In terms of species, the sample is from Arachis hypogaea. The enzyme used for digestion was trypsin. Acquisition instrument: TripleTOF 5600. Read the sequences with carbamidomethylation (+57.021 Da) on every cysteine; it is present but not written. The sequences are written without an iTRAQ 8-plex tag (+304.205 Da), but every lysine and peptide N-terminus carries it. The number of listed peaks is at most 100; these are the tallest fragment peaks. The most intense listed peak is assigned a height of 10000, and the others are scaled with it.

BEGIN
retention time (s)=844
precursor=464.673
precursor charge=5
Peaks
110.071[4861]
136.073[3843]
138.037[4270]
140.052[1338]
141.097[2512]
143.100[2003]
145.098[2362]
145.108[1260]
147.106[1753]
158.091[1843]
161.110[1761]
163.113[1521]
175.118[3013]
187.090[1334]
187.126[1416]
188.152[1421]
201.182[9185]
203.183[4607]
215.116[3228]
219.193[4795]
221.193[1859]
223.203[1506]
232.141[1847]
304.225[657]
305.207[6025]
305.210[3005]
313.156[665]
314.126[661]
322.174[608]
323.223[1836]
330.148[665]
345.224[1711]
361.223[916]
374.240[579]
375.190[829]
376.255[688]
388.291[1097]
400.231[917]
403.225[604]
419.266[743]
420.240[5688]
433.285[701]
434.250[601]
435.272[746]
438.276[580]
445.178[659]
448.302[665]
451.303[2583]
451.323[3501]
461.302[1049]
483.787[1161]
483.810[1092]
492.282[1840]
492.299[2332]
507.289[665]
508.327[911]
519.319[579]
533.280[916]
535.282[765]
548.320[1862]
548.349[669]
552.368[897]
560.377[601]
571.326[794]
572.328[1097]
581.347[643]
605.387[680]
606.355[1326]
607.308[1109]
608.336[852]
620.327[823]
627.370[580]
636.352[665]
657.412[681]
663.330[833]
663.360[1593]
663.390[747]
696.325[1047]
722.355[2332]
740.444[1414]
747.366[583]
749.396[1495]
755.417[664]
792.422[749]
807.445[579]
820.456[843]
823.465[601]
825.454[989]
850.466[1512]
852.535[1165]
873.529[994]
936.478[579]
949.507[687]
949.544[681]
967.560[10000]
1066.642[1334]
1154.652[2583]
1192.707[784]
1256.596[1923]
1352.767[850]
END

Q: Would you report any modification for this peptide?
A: No modifications to list.

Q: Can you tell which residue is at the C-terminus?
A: R = arginine.

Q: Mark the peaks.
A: y1-NH3 158.09 | y1 175.12 | y2-NH3 215.12 | y2 232.14 | tag ion 305.21 | y3 345.22 | b1 420.24 | y4 492.30 | y5 607.31 | y8²⁺ 627.37 | internal-KDD 663.36 | y6 722.36 | b2 852.54 | b3-H2O 949.54 | b3 967.56 | b4 1066.64 | y7 1154.65 | y9 1352.77

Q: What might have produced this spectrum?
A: {"DKDVVKDDFIGR": 0.99}

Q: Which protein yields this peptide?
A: C2 domain-containing protein (Ahy_A02g007528, A0A445ECN7), residues 137 to 148 (not unique: other genes encoding it, 1).

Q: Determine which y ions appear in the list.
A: y1, y2, y3, y4, y5, y6, y7, y8 and y9.

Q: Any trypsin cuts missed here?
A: Uncut after K2 and K6; total 2.